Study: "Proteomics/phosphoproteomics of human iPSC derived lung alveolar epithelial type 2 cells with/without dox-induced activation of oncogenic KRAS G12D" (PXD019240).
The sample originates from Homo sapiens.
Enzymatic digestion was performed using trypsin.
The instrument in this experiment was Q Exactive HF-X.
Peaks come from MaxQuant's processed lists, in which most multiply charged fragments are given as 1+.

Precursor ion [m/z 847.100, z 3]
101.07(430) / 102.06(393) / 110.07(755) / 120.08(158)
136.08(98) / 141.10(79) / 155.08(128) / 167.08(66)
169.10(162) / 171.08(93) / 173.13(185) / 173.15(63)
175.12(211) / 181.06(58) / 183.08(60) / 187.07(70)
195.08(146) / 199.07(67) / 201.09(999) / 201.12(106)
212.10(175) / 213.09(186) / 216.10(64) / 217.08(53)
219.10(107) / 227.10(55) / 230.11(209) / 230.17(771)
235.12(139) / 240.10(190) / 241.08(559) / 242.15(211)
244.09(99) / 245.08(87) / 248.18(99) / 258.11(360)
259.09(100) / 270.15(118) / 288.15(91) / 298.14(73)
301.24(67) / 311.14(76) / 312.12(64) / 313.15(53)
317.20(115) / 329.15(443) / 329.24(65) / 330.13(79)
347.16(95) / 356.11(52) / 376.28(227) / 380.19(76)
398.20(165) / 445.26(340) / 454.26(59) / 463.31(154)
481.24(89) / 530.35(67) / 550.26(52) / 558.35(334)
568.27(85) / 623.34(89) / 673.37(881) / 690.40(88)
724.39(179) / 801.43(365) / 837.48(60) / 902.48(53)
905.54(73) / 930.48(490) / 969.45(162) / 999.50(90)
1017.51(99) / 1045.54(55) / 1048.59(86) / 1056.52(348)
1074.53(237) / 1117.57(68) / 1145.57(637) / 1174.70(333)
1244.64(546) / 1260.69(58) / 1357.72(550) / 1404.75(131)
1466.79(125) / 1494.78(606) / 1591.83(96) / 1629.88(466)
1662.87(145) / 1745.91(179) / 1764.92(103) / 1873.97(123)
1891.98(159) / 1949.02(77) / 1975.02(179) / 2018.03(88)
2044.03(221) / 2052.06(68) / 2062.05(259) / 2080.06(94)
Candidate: [TMT6plex]-SQLDQESGAVIHPATQTSLQEA (almost certain, 99%)
Mods: a TMT 6/10/11-plex tag on the N-terminus; Calculated monoisotopic mass: 2538.2765 Da; Share of listed intensity explained: 71%; Measured neutral mass: 2538.278 Da; Residues whose order the peaks leave open: T15-Q16, T17-S18, E21-A22
Interpreted peaks:
101.07	immonium Q
102.06	immonium E
110.07	immonium H
141.10	int(PA-CO)
169.10	int(PA)
173.13	int(SL-CO)
199.07	int(ES-H2O)
201.09	y2-H2O
201.12	int(SL)
212.10	int(TQ-H2O)
216.10	int(SGA)
217.08	int(ES)
219.10	y2
230.11	int(TQ)
230.17	intact tag
235.12	int(HP)
240.10	int(QE-H2O)
242.15	int(QL)
244.09	int(DQ)
258.11	int(QE)
270.15	int(PAT)
317.20	b1
329.15	y3-H2O
330.13	y3-NH3
347.16	y3
398.20	int(PATQ)
445.26	b2
530.35	a3
558.35	b3
673.37	b4
724.39	y14-H2O++
801.43	b5
902.48	a6
930.48	b6
999.50	b7-H2O
1017.51	b7
1056.52	b8-H2O
1074.53	b8
1117.57	a9
1145.57	b9
1244.64	b10
1357.72	b11
1466.79	a12
1494.78	b12
1591.83	b13
1662.87	b14
1745.91	b15-H2O
1873.97	b16-H2O
1891.98	b16
1975.02	b17-H2O
2052.06	a18
2062.05	b18-H2O
2080.06	b18